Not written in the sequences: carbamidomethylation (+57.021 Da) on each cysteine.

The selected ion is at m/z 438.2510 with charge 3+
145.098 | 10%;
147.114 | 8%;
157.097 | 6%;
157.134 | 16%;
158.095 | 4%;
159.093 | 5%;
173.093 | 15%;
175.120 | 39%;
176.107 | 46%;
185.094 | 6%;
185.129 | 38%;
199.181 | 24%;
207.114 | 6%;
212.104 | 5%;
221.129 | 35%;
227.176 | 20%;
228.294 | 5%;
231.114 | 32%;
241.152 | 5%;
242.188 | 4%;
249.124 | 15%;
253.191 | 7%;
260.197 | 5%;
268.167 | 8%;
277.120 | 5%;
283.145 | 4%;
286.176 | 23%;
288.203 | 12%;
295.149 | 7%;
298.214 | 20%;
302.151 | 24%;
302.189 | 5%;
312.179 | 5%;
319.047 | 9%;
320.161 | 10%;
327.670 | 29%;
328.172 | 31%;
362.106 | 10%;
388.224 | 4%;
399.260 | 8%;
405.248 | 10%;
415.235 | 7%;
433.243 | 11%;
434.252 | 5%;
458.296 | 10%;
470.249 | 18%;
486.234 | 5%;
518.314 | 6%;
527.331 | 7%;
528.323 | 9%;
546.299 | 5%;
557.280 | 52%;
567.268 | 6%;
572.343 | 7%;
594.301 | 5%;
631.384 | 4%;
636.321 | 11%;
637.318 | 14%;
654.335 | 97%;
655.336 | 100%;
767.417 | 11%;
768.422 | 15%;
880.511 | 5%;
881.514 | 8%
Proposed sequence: FTALLLPSGTHR
Probability: 99%
Modified residues: none
Elemental formula: C60H97N17O16
Theoretical neutral mass: 1311.7299 Da
Precursor error: +1.0 ppm
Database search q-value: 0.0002
Measured neutral mass: 1311.731 Da
Residues the ladder does not order: F1-T2
What each peak is:
y6 654.34
y5 557.28
y1 175.12
AL internal 185.13
a2 221.13
b2-H2O 231.11
y6++ 327.67
b3-H2O 302.15
LL-CO internal 199.18
TAL internal 286.18
LL internal 227.18
ALL internal 298.21
y4 470.25
AL-CO internal 157.13
TA internal 173.09
b2 249.12
b4 433.24
y7 767.42
y6-H2O 636.32
b3 320.16
TA-CO internal 145.10
a4 405.25
b5-H2O 528.32
TAL-H2O internal 268.17
TALL internal 399.26
y2-NH3 295.15
b4-H2O 415.24
y3++ 207.11
PS-CO internal 157.10
PS internal 185.09
y2 312.18
y8 880.51
y1-NH3 158.10

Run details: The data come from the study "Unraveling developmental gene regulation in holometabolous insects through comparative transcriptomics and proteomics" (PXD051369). The sample was taken from Bombyx mori. Recorded for this sample: material: whole animal; time: egg, freshly laid (white); stage: egg. The peptides result from digestion with trypsin. Instrument: Orbitrap Exploris 480 (fragmentation by HCD).